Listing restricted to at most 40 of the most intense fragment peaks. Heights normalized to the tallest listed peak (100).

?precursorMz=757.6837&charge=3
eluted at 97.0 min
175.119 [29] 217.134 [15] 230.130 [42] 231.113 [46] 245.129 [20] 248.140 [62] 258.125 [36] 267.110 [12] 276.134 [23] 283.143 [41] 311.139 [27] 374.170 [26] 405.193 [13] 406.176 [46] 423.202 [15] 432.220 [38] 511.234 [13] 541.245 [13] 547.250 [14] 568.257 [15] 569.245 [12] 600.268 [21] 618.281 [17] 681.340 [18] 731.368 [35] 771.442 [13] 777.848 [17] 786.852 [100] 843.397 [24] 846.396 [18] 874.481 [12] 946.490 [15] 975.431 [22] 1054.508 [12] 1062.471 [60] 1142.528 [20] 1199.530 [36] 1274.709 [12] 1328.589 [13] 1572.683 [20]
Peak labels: 175.119 y1; 217.134 internal PF-28; 245.129 internal PF; 248.140 a2; 258.125 b2-18; 267.110 internal EH; 276.134 b2; 283.143 internal FY-28; 311.139 internal FY; 374.170 internal PFE; 405.193 b3-18; 406.176 b3-17; 423.202 b3; 432.220 y3; 511.234 internal PFEH; 547.250 y4; 568.257 b4-18; 569.245 b4-17; 600.268 y10^2; 618.281 y5; 681.340 b5-18; 731.368 y6; 777.848 y13-18^2; 786.852 y13^2; 843.397 y14^2; 846.396 y7; 975.431 y8; 1054.508 b8-18; 1062.471 y9; 1199.530 y10; 1572.683 y13
Ranked matches:
1. QFFYLPFEHSEDLADQER	99%
Chemical formula: C104H143N25O33
Precursor mass error: +0.6 ppm
Cleavages seen: 13 of 17
Organism: Paracoccus denitrificans

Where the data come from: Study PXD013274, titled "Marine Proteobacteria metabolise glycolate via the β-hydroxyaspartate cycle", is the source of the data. Sample: Paracoccus denitrificans PD1222. Mid-exponential cells in minimal medium with succinate or glycolate; SDS lysis with heat and sonication, TCEP reduction, iodoacetamide alkylation, SP3 cleanup, trypsin digestion, C18 desalting; LC-MS/MS on Q Exactive. Recorded for this sample: strain: PD1222; material: cells; time: mid-exponential phase; extract: SDS lysate, tryptic peptides (SP3). The protease used was trypsin. Data were collected on Q Exactive.